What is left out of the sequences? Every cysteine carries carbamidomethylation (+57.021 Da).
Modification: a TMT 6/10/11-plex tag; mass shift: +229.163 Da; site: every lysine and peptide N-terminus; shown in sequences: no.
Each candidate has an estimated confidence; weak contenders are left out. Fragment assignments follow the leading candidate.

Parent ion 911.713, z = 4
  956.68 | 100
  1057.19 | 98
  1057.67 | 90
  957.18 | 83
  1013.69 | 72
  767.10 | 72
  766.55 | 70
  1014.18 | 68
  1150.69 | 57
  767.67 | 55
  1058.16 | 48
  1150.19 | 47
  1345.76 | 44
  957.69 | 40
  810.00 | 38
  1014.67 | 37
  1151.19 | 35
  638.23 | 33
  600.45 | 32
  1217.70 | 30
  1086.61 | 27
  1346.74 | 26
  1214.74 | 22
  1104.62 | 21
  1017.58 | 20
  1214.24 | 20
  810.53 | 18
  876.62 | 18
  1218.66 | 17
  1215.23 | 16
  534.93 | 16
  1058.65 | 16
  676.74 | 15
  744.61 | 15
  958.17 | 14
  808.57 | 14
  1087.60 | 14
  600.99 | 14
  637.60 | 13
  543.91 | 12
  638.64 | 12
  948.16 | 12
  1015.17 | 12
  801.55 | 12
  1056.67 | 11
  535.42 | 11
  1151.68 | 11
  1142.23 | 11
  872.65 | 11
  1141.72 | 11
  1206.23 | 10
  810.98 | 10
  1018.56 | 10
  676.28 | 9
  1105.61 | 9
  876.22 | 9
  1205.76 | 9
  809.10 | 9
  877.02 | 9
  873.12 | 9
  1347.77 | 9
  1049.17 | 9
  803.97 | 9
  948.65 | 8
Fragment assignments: 637.60 is y(6)^2+ | 638.23 is y(12)^3+ | 744.61 is y(8)^2+ | 801.55 is b(5) | 808.57 is y(9)^2+ | 810.00 is b(12)^2+ or y(16)^3+ | 872.65 is y(10)^2+ | 956.68 is y(12)^2+ | 1013.69 is y(13)^2+ | 1017.58 is b(7) | 1018.56 is b(7) M+1 | 1057.19 is y(14)^2+ | 1086.61 is b(8)-H2O | 1087.60 is b(8)-H2O M+1 | 1104.62 is b(8) | 1105.61 is b(8) M+1 | 1150.19 is y(15)^2+ | 1214.24 is y(16)^2+ | 1217.70 is b(9) | 1218.66 is b(9) M+1 | 1345.76 is b(10) | 1346.74 is b(10) M+1
Possible peptides:
* VDQNDN(deam)TSLQWSNPAQQTLYFDDKK (prob. 55%)
* VDQN(deam)DNTSLQWSNPAQQTLYFDDKK (prob. 35%)
* VDQ(deam)NDNTSLQWSNPAQQTLYFDDKK (prob. 5%)
Same sequence; the site is what is uncertain.
Neutral mass: 3642.823 Da

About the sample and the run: Recorded for this sample: organism: Mus musculus; material: cerebral cortex; time: adult; extract: N-glycopeptides (HILIC and multi-lectin enrichment, PNGase F deglycosylated); fraction: 8. Digested with trypsin. Acquired on Orbitrap Fusion Lumos with CID. MS2 resolution: low (0.5 m/z tolerance).